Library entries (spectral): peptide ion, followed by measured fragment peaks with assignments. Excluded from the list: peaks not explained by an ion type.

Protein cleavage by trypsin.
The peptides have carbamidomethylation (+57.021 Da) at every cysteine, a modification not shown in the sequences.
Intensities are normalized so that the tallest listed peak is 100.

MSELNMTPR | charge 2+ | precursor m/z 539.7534
158.094; I=36 "y(1)-NH3"
175.121; I=57 "y(1)"
219.084; I=27 "b(2)"
255.150; I=100 "y(2)-NH3"
272.169; I=37 "y(2)"
330.113; I=75 "b(3)-H2O"
373.218; I=52 "y(3)"
504.259; I=68 "y(4)"
618.290; I=57 "y(5)"
731.376; I=63 "y(6)"
860.418; I=68 "y(7)"
929.447; I=22 "y(8)-H2O"
947.445; I=84 "y(8)"
Confidence: near certain

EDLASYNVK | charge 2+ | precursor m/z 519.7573
130.089; I=12 "y(1)-NH3"
217.084; I=44 "a(2)"
227.070; I=61 "b(2)-H2O"
245.077; I=40 "b(2)"
246.184; I=50 "y(2)"
340.153; I=34 "b(3)-H2O"
343.201; I=26 "y(3)-NH3"
360.223; I=36 "y(3)"
365.146; I=53 "int. SYN"
436.179; I=23 "int. ASYN"
464.211; I=15 "int. SYNV"
506.265; I=15 "y(4)-NH3"
523.286; I=39 "y(4)"
610.313; I=100 "y(5)"
663.349; I=10 "y(6)-H2O"
681.360; I=22 "y(6)"
Confidence: near certain

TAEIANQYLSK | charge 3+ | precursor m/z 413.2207
130.089; I=30 "y(1)-NH3"
136.078; I=45 "immonium Y"
145.099; I=34 "a(2)"
147.113; I=19 "y(1)"
173.092; I=88 "b(2)"
216.138; I=34 "y(2)-H2O"
234.149; I=100 "y(2)"
284.128; I=30 "b(3)-H2O"
302.139; I=89 "b(3)"
347.232; I=34 "y(3)"
387.229; I=15 "a(4)"
415.224; I=12 "b(4)"
510.288; I=15 "y(4)"
638.355; I=9 "y(5)"
735.360; I=9 "y(6)-NH3"
806.404; I=11 "y(7)-NH3"
Confidence: near certain